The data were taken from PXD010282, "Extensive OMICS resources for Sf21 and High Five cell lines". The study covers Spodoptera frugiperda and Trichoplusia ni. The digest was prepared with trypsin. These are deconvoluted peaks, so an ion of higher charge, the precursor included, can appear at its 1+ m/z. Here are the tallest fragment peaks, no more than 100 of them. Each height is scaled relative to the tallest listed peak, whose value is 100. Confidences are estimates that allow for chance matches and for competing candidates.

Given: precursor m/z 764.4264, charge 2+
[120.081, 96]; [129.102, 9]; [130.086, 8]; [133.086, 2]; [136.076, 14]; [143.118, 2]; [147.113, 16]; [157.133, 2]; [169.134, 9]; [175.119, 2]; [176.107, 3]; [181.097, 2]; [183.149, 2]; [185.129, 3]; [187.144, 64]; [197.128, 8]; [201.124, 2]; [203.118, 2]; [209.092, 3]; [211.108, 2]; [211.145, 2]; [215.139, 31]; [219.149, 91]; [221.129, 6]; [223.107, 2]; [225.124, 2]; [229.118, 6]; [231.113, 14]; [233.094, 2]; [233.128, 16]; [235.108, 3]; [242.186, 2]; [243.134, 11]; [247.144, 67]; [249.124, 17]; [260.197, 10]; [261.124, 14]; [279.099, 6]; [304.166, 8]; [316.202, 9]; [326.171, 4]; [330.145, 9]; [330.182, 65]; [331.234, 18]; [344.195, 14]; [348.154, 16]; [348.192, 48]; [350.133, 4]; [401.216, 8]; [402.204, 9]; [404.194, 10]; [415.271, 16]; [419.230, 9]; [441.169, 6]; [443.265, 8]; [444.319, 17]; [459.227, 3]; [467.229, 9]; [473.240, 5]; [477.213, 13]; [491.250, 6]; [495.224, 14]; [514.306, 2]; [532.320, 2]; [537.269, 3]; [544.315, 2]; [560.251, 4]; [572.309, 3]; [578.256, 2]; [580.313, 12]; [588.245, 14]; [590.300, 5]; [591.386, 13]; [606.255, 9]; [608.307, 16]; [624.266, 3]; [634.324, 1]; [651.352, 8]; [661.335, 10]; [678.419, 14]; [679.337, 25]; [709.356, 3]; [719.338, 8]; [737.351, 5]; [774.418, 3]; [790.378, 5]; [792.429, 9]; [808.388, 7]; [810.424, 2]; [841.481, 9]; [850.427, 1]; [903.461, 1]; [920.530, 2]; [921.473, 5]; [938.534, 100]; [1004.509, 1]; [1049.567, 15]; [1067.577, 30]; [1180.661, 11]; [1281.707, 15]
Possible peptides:
* VFTIEPYSFLALK, probability 99%
Elemental formula: C76H114N14O19 | Monoisotopic mass: 1526.8385 Da | Precursor mass error: -0.1 ppm | Share of listed intensity explained: 75% | Bond coverage: 11 of 12 | Observed mass: 1526.838 Da | Residues the ladder does not order: V1-F2
Peak annotations:
m/z 120.081: Imm-F
m/z 129.102: y1-H2O+
m/z 130.086: y1-NH3+
m/z 136.076: Imm-Y
m/z 147.113: y1+
m/z 157.133: int LA-CO
m/z 185.129: int LA
m/z 187.144: int TI-CO
m/z 197.128: int TI-H2O
m/z 215.139: int TI
m/z 219.149: a2+
m/z 221.129: int FT-CO
m/z 225.124: int IE-H2O
m/z 231.113: int FT-H2O
m/z 233.128: int PY-CO
m/z 235.108: int SF
m/z 242.186: y2-H2O+
m/z 243.134: int IE
m/z 247.144: b2+
m/z 249.124: int FT
m/z 260.197: y2+
m/z 261.124: int PY
m/z 330.145: int PYS-H2O
m/z 330.182: b3-H2O+
m/z 331.234: y3+
m/z 348.154: int PYS
m/z 348.192: b3+
m/z 419.230: int SFLA
m/z 443.265: b4-H2O+
m/z 444.319: y4+
m/z 491.250: int FTIE
m/z 495.224: int PYSF
m/z 572.309: b5-H2O+
m/z 591.386: y5+
m/z 608.307: int PYSFL
m/z 678.419: y6+
m/z 841.481: y7+
m/z 850.427: b7+
m/z 920.530: y8-H2O+
m/z 938.534: y8+
m/z 1049.567: y9-H2O+
m/z 1067.577: y9+
m/z 1180.661: y10+
m/z 1281.707: y11+